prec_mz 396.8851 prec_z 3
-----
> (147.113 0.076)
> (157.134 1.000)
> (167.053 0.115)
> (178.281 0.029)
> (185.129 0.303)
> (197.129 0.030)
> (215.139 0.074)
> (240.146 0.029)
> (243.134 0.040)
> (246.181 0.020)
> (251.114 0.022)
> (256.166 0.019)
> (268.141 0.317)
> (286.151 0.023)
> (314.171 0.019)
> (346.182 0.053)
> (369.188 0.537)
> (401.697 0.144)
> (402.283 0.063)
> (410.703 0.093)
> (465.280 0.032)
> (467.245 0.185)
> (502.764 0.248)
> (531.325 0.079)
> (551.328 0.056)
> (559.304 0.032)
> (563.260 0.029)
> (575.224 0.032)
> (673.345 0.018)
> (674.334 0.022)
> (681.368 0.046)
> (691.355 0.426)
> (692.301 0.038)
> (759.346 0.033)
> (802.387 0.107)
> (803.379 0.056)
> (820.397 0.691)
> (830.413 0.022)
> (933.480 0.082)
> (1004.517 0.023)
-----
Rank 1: ALALEC(cam)ERVK
Confidence in the match: very high, 99%
Precursor mass error: +0.2 ppm | Share of listed intensity explained: 81% | Backbone bonds with an ion: 9 of 9 | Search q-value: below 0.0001 | Precursor neutral mass: 1187.633 Da | Residues whose order the peaks leave open: none
Peak identities:
147.113  y1
157.134  a2
185.129  b2
215.139  LE-CO internal
243.134  LE internal
246.181  y2
256.166  b3
268.141  ER-H2O internal
286.151  ER internal
314.171  ALE internal
346.182  y5 2+
401.697  y6-H2O 2+
402.283  y3
410.703  y6 2+
467.245  y7 2+
502.764  y8 2+
531.325  y4
559.304  y9 2+
575.224  EC(cam)ER internal
673.345  y5-H2O
674.334  y5-NH3
691.355  y5
802.387  y6-H2O
803.379  y6-NH3
820.397  y6
933.480  y7
1004.517  y8

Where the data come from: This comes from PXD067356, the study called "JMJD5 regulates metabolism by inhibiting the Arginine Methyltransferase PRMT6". Organisms in this study: Homo sapiens and Mus musculus. Sample details: genotype: JMJD5 catalytically dead mutant. Digestion of the proteins employed trypsin. The fragmentation method was HCD, and the measurements were made on Orbitrap Fusion Lumos.